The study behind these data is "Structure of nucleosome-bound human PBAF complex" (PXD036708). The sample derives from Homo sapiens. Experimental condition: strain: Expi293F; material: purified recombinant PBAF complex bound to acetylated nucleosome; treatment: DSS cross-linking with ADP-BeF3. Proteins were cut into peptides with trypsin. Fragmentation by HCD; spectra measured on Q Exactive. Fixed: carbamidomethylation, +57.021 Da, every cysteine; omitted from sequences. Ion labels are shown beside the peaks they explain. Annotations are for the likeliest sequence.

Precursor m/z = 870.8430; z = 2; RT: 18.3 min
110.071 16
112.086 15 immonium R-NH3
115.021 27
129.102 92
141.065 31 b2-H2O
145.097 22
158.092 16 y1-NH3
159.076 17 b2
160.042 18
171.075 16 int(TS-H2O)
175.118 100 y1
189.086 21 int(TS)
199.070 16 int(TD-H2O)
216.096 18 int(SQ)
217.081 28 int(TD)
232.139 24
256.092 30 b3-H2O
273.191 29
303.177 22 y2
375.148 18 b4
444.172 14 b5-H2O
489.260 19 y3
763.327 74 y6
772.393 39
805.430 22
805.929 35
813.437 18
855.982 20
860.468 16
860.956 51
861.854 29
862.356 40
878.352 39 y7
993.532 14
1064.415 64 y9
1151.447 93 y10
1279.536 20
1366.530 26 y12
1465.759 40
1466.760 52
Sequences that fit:
1) GTDTSQSGEDGGCWQR, probability 99%
Molecular formula: C67H101N23O30S
Mass error: -5.2 ppm
Matched intensity: 52%
Backbone bonds with an ion: 9 of 15
Observed mass: 1739.671 Da